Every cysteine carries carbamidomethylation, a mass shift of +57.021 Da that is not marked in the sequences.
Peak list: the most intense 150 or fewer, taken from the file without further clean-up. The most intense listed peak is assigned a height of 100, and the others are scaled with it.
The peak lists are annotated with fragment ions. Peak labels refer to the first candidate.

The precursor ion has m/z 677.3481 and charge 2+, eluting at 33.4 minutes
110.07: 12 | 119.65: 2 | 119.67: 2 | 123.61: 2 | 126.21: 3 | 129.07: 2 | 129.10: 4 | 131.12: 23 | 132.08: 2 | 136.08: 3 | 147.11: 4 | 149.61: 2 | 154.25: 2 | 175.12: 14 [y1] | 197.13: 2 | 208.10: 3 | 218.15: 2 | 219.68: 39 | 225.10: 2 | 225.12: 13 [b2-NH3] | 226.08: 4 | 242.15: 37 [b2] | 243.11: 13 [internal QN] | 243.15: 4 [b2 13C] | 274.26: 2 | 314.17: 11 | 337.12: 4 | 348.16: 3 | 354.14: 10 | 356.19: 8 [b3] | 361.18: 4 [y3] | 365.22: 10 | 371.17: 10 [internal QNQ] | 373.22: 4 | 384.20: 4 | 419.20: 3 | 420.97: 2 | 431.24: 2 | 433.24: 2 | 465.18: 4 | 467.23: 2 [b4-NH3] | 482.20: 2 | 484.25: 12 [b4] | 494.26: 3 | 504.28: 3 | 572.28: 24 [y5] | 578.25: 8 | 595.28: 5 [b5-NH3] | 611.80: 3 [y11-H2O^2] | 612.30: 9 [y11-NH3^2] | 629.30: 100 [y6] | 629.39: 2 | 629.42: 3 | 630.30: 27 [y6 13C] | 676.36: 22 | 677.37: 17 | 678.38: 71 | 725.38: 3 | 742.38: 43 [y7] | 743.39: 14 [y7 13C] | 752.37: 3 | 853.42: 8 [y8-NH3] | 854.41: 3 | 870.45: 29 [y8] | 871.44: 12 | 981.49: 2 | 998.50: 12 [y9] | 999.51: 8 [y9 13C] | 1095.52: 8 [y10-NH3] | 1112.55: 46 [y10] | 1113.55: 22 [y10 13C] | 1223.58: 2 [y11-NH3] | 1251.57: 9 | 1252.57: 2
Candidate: LQNQQIGPNGER
Confidence in the match: near certain
Source protein: Mitochondrial glutamate carrier 2 (GC1, Q9VGF7)
Organism: Drosophila melanogaster
Observed mass: 1352.682 Da

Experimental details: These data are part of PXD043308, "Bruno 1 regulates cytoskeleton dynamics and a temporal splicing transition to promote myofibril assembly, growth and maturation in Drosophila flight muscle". The sample material stems from Drosophila melanogaster. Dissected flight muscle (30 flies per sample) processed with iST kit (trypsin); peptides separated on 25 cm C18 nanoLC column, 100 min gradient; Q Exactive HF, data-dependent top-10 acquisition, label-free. Digestion: trypsin. Acquired on Q Exactive HF with HCD.